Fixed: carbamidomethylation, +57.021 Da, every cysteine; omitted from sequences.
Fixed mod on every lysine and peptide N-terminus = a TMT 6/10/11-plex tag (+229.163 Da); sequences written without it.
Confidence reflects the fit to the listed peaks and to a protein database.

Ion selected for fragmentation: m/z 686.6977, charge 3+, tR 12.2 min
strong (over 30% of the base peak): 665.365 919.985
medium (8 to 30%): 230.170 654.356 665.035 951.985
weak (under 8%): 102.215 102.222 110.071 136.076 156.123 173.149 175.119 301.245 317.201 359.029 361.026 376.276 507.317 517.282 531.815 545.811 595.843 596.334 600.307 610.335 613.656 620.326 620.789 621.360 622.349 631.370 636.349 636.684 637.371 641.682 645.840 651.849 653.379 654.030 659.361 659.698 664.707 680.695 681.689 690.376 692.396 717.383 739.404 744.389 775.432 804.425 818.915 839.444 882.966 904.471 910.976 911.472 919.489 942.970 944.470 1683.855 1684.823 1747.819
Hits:
1. SAESEKEM(ox)ANMK - 90%
Mods: oxidation on M8; Elemental formula: C77[13C]12H151N18[15N]3O29S2; Monoisotopic mass: 2057.0742 Da; Cleavages seen: 8 of 11; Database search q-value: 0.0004
Labelled peaks: 376.28 -> y1, 507.32 -> y2, 621.36 -> y3, 692.40 -> y4, 317.20 -> b1, 517.28 -> b3, 545.81 -> b6 2+, 610.34 -> b7 2+, 775.43 -> y5-CH4SO, 904.47 -> y6-CH4SO, 665.37 -> parent-CH4SO 3+, 680.70 -> parent-H2O 3+, 230.17 -> whole tag

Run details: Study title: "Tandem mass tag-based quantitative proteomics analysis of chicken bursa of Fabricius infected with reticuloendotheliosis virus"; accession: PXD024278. Material from Gallus gallus was analysed. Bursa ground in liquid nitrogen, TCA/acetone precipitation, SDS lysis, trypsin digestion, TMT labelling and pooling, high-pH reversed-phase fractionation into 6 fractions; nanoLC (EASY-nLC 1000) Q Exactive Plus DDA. Sample details: strain: specific-pathogen-free chicken; material: bursa of Fabricius; fraction: 5. Digestion of the proteins employed trypsin. Instrument: Q Exactive Plus (fragmentation by HCD).